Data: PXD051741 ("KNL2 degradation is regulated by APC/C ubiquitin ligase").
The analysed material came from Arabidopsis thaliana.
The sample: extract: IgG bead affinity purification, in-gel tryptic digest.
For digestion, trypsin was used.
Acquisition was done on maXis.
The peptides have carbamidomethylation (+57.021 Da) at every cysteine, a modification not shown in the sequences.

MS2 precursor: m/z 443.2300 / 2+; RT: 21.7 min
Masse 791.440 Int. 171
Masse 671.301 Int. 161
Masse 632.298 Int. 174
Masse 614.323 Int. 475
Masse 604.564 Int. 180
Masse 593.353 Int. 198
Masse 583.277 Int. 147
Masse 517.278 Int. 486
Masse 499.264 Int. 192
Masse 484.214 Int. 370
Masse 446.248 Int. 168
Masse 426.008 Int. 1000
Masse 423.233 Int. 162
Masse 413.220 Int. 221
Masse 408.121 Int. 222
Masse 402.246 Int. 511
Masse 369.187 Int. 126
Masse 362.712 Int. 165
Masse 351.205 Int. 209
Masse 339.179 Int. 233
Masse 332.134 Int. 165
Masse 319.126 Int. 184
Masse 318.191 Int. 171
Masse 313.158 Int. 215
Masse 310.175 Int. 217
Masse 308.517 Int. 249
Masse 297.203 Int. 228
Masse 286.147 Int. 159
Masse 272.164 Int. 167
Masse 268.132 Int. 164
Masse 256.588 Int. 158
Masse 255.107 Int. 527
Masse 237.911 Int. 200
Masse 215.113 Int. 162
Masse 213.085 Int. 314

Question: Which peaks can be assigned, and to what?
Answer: 215.113: y2-NH3; 255.107: b2-NH3; 286.147: y3-NH3; 369.187: b3; 402.246: y4; 484.214: b4; 499.264: y5-H2O; 517.278: y5; 583.277: b5; 614.323: y6

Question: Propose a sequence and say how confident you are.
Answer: DRPDVAGR [98%]

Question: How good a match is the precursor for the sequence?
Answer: Using the theoretical m/z of 443.2305, one obtains an error of -1.1 ppm.

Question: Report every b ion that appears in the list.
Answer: b3, b4 and b5.

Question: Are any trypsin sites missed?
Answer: Zero.

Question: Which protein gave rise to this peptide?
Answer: ATP-dependent zinc metalloprotease FTSH 5, chloroplastic (FTSH5, Q9FH02), residues 418 to 425; number of other genes with the same peptide: 5.